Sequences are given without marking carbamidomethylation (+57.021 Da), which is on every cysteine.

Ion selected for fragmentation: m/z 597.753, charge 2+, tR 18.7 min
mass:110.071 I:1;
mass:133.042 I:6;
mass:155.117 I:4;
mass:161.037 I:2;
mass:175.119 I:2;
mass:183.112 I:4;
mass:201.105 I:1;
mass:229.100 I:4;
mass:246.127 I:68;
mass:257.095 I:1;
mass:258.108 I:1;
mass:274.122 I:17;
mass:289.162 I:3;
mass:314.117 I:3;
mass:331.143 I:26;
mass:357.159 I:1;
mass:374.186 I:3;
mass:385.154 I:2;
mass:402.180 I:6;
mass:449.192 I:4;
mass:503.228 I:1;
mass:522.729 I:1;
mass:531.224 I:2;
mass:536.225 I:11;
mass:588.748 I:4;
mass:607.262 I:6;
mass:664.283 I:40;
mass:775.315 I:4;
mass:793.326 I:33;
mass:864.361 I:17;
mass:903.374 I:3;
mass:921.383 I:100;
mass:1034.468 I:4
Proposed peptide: CLGAEGASCGGR (prob. 99%)
Modifications: only the fixed ones | Explained intensity: 94% | Protein: Insulin-like growth factor-binding protein-like 1 (IGFBPL1, Q8WX77) | Species: Homo sapiens | Measured neutral mass: 1193.491 Da | Residues the ladder does not order: none
Peak annotations: [(921.383, "y10+"), (246.127, "a2+"), (664.283, "y7+"), (793.326, "y8+"), (331.143, "b3+"), (274.122, "b2+"), (864.361, "y9+"), (536.225, "y5+"), (607.262, "y6+"), (402.180, "b4+"), (133.042, "a1+"), (588.748, "precursor-H2O++"), (1034.468, "y11+"), (449.192, "y4+"), (775.315, "y8-H2O+"), (903.374, "y10-H2O+"), (374.186, "a4+"), (289.162, "y3+"), (531.224, "b5+"), (175.119, "y1+"), (258.108, "internal GAE"), (503.228, "a5+")]

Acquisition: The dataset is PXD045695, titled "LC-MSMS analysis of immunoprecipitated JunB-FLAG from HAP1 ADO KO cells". This one is from Homo sapiens. Experimental condition: strain: HAP1; material: cells; genotype: ADO knockout, transfected with JUNB-FLAG plasmid; health: chronic myelogenous leukemia derived cell line; treatment: non-targeting control siRNA; dose: 25 nM siRNA; medium: IMDM; extract: JUNB-FLAG immunoprecipitation (Flag-Trap), Arg-C digest. The instrument in this experiment was Orbitrap Eclipse; ions were fragmented by HCD.